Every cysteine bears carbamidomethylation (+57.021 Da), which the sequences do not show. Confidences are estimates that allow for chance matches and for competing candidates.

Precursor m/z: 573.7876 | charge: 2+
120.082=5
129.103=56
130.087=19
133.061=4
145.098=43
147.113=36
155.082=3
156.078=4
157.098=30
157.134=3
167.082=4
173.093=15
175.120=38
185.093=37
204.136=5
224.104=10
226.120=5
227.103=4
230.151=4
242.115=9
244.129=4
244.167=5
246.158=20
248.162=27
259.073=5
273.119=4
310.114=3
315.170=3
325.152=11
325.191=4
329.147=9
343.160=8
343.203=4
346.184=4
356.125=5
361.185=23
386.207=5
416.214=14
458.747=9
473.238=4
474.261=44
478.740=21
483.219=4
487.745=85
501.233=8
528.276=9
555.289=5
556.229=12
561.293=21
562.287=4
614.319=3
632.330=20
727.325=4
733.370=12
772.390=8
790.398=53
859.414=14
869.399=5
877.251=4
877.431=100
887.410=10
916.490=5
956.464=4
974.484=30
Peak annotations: 147.113 [y1 +K], 248.162 [y2 +T], 474.261 [y4 +PE], 561.293 [y5 +S], 632.330 [y6 +A], 733.370 [y7 +T], 790.398 [y8 +G], 877.431 [y9 +S], 974.484 [y10 +P], 487.745 [y10++], 173.093 [b2 +TA], 129.103 [y1-H2O], 130.087 [y1-NH3], 230.151 [y2-H2O], 614.319 [y6-H2O], 772.390 [y8-H2O], 859.414 [y9-H2O], 956.464 [y10-H2O], 478.740 [y10-H2O++], 155.082 [b2-H2O], 145.098 [a2], 157.098 [PS-CO internal], 167.082 [PS-H2O internal], 185.093 [PS internal], 224.104 [PSG-H2O internal], 227.103 [PE internal], 242.115 [PSG internal], 343.160 [PSGT internal], 501.233 [PSGTAS internal]
Candidate sequences:
1. TAPSGTASPETK	99%
PTMs: none | Chemical formula: C47H79N13O20 | Monoisotopic mass: 1145.5564 Da | Explained intensity: 74% | Neutral mass: 1145.561 Da | Specificity: one end was not made by the enzyme | Stretches of unproven order: T1-A2, P9-E10

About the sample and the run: The sample comes from Arabidopsis thaliana. Enzyme: trypsin. Instrument: Q Exactive.